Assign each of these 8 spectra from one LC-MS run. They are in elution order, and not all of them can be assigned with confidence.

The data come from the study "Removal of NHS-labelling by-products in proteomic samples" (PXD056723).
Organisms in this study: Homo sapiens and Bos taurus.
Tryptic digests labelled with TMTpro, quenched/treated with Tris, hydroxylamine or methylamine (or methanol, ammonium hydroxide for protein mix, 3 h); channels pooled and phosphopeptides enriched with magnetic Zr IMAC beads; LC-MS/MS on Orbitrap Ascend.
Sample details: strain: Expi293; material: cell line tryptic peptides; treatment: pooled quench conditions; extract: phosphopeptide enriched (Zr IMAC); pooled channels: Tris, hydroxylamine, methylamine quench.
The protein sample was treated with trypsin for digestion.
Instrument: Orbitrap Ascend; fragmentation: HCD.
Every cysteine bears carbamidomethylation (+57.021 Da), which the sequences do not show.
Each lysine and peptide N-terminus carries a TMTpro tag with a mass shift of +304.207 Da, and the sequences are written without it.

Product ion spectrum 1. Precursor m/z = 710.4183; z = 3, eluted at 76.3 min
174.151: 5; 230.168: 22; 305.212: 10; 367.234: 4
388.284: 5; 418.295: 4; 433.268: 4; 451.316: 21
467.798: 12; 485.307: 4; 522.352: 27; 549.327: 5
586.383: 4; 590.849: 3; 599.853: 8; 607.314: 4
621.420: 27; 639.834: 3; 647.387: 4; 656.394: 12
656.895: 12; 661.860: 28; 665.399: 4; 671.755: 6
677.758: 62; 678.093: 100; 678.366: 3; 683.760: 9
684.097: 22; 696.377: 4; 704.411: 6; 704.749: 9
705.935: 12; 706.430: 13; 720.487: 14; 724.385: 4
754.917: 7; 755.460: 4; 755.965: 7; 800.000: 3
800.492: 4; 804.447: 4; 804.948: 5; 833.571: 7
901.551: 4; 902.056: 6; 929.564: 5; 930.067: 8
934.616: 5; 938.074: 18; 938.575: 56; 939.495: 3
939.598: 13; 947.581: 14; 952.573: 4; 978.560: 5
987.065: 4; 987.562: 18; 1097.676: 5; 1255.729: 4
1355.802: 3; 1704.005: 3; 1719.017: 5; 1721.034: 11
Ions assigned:
451.316: y1 +K
522.352: y2 +A
621.420: y3 +V
720.487: y4 +V
833.571: y5 +L
934.616: y6 +T
1097.676: y7 +Y
433.268: b1 +Q
754.917: b7 2+
804.447: b8 2+ +V
800.000: y9-H3PO4 2+
467.798: b3-H3PO4 2+
549.327: b4-H3PO4 2+
599.853: b5-H3PO4 2+
639.834: b5-H2O 2+
656.394: b6-H3PO4 2+
696.377: b6-H2O 2+
755.460: b8-H3PO4 2+
677.758: precursor-H3PO4 3+
704.411: precursor-H2O 3+
305.212: intact tag
656.895: b6-H3PO4 2+ isotope
678.093: precursor-H3PO4 3+ isotope
704.749: precursor-H2O 3+ isotope
755.965: b8-H3PO4 2+ isotope
804.948: b8 2+ isotope
ID: QKS(ph)YTLVVAK
Posterior probability: 99%
Close rivals: nothing close
Chemical formula: C76[13C]21H165N16[15N]6O27P; Backbone bonds with an ion: 8 of 9; Source protein: Band 4.1-like protein 2 (EPB41L2, O43491); Order not shown by the fragments: K2-S3

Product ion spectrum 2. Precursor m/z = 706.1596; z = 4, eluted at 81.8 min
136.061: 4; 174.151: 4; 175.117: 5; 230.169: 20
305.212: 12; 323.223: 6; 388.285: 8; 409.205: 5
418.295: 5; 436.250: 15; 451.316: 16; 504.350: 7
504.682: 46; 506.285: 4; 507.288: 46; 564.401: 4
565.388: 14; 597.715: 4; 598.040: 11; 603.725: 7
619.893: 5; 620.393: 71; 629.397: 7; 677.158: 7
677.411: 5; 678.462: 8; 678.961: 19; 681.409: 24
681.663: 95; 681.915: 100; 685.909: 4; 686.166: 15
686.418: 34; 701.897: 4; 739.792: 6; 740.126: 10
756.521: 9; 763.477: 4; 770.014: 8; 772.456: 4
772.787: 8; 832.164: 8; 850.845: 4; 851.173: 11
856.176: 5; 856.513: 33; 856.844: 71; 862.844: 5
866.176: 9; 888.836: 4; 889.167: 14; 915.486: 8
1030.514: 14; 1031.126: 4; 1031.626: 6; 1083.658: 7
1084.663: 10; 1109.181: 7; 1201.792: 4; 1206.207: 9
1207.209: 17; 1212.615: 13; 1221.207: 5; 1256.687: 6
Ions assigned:
451.316: y1 +K
756.521: y5 2+
504.682: y5 3+
598.040: y7 3+ +LS(ph)
772.456: y12 3+
436.250: b1 +M
507.288: b2 +A
915.486: b6
1030.514: b7 +D
1109.181: y12-H3PO4 2+
1212.615: b9-H3PO4
681.663: precursor-H3PO4 4+
701.897: precursor-NH3 4+
409.205: internal-PPVD
305.212: intact tag
681.915: precursor-H3PO4 4+ isotope
772.787: y12 3+ isotope
ID: MAPPVDDLS(ph)PKKVK
Posterior probability: 90%
Close rivals: nothing close
Chemical formula: C100[13C]28H218N21[15N]8O35PS; Backbone bonds with an ion: 6 of 13; Source protein: PHD finger protein 3 (PHF3, Q92576); Order not shown by the fragments: P3-D6, L8-S9, P10-V13

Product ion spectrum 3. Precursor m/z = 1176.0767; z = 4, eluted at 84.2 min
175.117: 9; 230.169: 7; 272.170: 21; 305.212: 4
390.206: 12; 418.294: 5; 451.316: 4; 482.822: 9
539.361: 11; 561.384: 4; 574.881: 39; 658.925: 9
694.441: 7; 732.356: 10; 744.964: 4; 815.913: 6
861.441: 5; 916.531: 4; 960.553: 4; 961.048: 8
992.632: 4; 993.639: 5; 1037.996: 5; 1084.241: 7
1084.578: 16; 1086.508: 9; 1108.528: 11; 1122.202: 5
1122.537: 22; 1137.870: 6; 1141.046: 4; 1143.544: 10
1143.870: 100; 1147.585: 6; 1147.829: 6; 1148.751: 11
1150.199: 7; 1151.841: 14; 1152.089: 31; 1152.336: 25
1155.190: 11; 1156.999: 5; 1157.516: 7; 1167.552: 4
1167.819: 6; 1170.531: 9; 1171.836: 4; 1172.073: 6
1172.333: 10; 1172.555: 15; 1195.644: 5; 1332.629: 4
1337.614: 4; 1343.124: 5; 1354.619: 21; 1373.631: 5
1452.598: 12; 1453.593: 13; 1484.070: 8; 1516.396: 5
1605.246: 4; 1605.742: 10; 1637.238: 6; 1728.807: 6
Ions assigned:
175.117: y1 +R
272.170: y2 +P
1452.598: y13
482.822: b3 2+ +KLN
539.361: b4 2+ +L
1148.751: b5 +A
574.881: b5 2+
658.925: b7 2+ +PA
694.441: b8 2+ +A
744.964: b9 2+ +T
960.553: b13 2+
1354.619: y13-H3PO4
1171.836: precursor-NH3 4+
305.212: intact tag
961.048: b13 2+ isotope
1453.593: y13 isotope
ID: KLNLAPAATTSNEPSGNNPPTHLSLDPTNAENTASQS(ph)PR
Posterior probability: 65%
Close rivals: KLNLAPAATTSNEPSGNNPPTHLSLDPTNAENTAS(ph)QSPR 15%; KLNLAPAATTSNEPSGNNPPTHLSLDPTNAENT(ph)ASQSPR 5%; KLNLAPAATTSNEPSGNNPPTHLSLDPT(ph)NAENTASQSPR 5%
Source protein: Death domain-associated protein 6 (DAXX, Q9UER7)

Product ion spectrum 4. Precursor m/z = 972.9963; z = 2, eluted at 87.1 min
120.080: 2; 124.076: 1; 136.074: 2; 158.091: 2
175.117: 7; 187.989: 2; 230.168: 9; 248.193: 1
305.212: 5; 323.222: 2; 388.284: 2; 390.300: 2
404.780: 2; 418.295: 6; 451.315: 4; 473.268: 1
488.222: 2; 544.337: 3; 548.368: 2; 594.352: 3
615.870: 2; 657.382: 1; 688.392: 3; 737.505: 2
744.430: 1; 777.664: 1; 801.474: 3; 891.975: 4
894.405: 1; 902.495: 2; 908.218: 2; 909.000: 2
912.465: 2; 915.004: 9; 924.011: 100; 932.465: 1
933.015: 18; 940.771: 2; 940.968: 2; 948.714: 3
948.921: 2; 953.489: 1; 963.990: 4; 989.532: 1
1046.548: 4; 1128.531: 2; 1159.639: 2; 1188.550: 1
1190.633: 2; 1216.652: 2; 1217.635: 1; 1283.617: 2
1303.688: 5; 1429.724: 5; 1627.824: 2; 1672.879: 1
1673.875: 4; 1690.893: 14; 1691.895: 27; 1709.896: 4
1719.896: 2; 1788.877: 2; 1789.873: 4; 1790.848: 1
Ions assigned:
175.117: y1 +R
744.430: y7
902.495: y9 +AS
989.532: y10 +S
1046.548: y11 +G
1159.639: y12 +L
1216.652: y13 +G
1303.688: y14 +S
418.295: b1 +L
158.091: y1-NH3
1429.724: y16-H3PO4
544.337: b3-H3PO4
688.392: b5-H3PO4
801.474: b6-H3PO4
1190.633: b11-H3PO4
390.300: a1
924.011: precursor-H3PO4 2+
963.990: precursor-H2O 2+
305.212: intact tag
ID: LGS(ph)SGLGSASSIQAAVR
Posterior probability: 95%
Close rivals: nothing close
Chemical formula: C72[13C]7H139N22[15N]2O30P; Backbone bonds with an ion: 9 of 16; Order not shown by the fragments: G2-S3, A9-S10, S11-V16

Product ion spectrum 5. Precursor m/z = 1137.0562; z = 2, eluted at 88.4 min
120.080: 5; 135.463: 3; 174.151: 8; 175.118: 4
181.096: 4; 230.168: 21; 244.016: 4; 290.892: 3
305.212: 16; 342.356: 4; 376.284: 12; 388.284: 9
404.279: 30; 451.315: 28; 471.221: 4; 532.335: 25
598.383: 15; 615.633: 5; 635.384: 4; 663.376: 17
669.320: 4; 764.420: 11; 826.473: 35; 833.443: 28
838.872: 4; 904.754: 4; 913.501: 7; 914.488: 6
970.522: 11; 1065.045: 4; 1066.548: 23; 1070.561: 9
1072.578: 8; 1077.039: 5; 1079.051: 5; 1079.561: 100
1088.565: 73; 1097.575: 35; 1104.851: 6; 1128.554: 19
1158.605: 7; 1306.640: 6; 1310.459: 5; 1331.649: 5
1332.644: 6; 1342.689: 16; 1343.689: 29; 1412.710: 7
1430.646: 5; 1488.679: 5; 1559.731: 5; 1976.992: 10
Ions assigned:
451.315: y1 +K
598.383: y2 +F
826.473: y4 +PM
913.501: y5 +S
970.522: y6 +G
1158.605: y8 +ST
1342.689: y10 +PS
404.279: b1 +V
532.335: b2 +Q
663.376: b3 +M
764.420: b4 +T
833.443: b5-H3PO4
376.284: a1
635.384: a3
120.080: immonium F
305.212: intact tag
ID: VQMTS(ph)PSSTGSPMFK
Posterior probability: 98%
Close rivals: nothing close
Chemical formula: C83[13C]14H160N19[15N]4O32PS2; Backbone bonds with an ion: 11 of 14; Source protein: Nuclear pore complex protein Nup153 (NUP153, P49790); Order not shown by the fragments: P6-S7, S8-T9, P12-M13

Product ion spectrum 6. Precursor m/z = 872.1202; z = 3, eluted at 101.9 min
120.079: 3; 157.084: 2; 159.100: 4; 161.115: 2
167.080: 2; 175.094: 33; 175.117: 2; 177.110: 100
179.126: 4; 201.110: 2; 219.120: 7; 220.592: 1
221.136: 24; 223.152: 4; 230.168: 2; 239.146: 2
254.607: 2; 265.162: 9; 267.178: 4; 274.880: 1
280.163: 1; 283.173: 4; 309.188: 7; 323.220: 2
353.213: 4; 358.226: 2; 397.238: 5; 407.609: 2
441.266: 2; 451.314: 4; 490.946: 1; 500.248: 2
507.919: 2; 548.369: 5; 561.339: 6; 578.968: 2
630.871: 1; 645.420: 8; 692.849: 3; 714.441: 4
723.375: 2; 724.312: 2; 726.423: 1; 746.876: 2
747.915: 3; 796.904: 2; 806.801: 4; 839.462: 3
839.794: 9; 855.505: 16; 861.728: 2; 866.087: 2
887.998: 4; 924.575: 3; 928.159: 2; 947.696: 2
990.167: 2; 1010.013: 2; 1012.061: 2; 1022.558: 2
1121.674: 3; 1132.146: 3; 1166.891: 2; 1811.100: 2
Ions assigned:
451.314: y1 +K
548.369: y2 +P
645.420: y3 +P
323.220: y3 2+
1022.558: y6 +PLS(ph)
723.375: b7 2+
796.904: b8 2+ +F
714.441: y4-H3PO4
924.575: y6-H3PO4
1121.674: b5-H3PO4
561.339: b5-H3PO4 2+
747.915: b8-H3PO4 2+
839.462: precursor-H3PO4 3+
120.079: immonium F
ID: SKES(ph)VPEFPLS(ph)PPK
Posterior probability: 70%
Close rivals: S(ph)KESVPEFPLS(ph)PPK 20%

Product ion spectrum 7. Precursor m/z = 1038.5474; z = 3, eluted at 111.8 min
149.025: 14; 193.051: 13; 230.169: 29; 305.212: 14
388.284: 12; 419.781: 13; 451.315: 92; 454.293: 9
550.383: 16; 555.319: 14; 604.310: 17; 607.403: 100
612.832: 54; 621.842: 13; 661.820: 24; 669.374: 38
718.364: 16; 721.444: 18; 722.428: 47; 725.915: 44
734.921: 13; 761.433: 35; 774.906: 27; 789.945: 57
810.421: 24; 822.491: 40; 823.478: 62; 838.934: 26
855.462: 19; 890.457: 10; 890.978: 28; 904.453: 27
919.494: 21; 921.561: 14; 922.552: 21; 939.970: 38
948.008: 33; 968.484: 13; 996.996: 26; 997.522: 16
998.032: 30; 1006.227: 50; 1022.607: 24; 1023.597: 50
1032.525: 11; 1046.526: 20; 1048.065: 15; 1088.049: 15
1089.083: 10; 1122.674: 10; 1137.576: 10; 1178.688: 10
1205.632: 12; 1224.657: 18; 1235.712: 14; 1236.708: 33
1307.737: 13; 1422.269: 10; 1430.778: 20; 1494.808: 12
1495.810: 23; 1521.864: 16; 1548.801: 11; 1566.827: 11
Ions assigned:
451.315: y1 +K
550.383: y2 +V
607.403: y3 +G
721.444: y4 +N
822.491: y5 +T
921.561: y6 +V
1022.607: y7 +T
1178.688: y9 +GV
1235.712: y10 +G
1494.808: y13 +GMA
419.781: b2 2+ +TK
604.310: b5 2+ +S(ph)SD
661.820: b6 2+ +D
718.364: b7 2+ +L
1548.801: b8 +L
774.906: b8 2+
810.421: b9 2+ +A
838.934: b10 2+ +G
904.453: b11 2+ +M
939.970: b12 2+ +A
968.484: b13 2+ +G
996.996: b14 2+ +G
1046.526: b15 2+ +V
454.293: b3-H3PO4 2+
555.319: b5-H3PO4 2+
1224.657: b6-H3PO4
612.832: b6-H3PO4 2+
669.374: b7-H3PO4 2+
725.915: b8-H3PO4 2+
1521.864: b9-H3PO4
761.433: b9-H3PO4 2+
789.945: b10-H3PO4 2+
855.462: b11-H3PO4 2+
890.978: b12-H3PO4 2+
919.494: b13-H3PO4 2+
948.008: b14-H3PO4 2+
1048.065: b16-H3PO4 2+
1088.049: b16-H2O 2+
1137.576: b17-H2O 2+
305.212: intact tag
ID: TKS(ph)SDDLLAGMAGGVTVTNGVK
Posterior probability: 60%
Close rivals: T(ph)KSSDDLLAGMAGGVTVTNGVK 30%; TKSS(ph)DDLLAGMAGGVTVTNGVK 10%

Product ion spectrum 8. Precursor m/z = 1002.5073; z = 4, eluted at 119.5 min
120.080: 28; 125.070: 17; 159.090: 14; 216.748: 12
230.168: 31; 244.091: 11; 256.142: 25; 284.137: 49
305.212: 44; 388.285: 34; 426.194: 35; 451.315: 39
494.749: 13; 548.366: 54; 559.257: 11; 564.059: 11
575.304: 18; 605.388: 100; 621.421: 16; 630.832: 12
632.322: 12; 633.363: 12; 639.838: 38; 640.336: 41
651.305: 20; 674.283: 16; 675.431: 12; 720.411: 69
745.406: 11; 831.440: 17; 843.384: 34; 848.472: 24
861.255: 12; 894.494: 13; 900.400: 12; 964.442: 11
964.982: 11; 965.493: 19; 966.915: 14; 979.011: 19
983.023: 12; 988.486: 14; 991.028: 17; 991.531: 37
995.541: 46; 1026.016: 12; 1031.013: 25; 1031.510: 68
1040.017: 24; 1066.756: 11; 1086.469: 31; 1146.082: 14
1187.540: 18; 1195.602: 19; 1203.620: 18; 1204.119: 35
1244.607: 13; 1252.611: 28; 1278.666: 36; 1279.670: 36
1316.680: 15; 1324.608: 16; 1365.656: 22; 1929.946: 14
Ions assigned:
451.315: y1 +K
548.366: y2 +P
605.388: y3 +G
720.411: y4 +D
848.472: y5 +Q
995.541: y6 +F
1278.666: y8 +PW
639.838: y8 2+
964.982: y14 2+
843.384: b5
900.400: b6 +G
1086.469: b8 +GE
1040.017: b15 2+
1252.611: b19 2+
831.440: y5-NH3
630.832: y8-H2O 2+
575.304: b3-H3PO4
632.322: b4-H3PO4
745.406: b5-H3PO4
988.486: b8-H3PO4
991.028: b15-H3PO4 2+
1031.013: b15-H2O 2+
1031.510: b15-NH3 2+
1203.620: b19-H3PO4 2+
244.091: internal-QD
256.142: internal-PW-CO
284.137: internal-PW
426.194: internal-PNVD
559.257: internal-QPWF
651.305: internal-PNVDPQ
674.283: internal-PWFQD
120.080: immonium F
159.090: immonium W
305.212: intact tag
640.336: y8 2+ isotope
991.531: b15-H3PO4 2+ isotope
1204.119: b19-H3PO4 2+ isotope
1279.670: y8 isotope
ID: SNS(ph)GLGGEVSGVMSKPNVDPQPWFQDGPK
Posterior probability: 80%
Close rivals: S(ph)NSGLGGEVSGVMSKPNVDPQPWFQDGPK 20%
Source protein: LIM domain-containing protein 1 (LIMD1, Q9UGP4)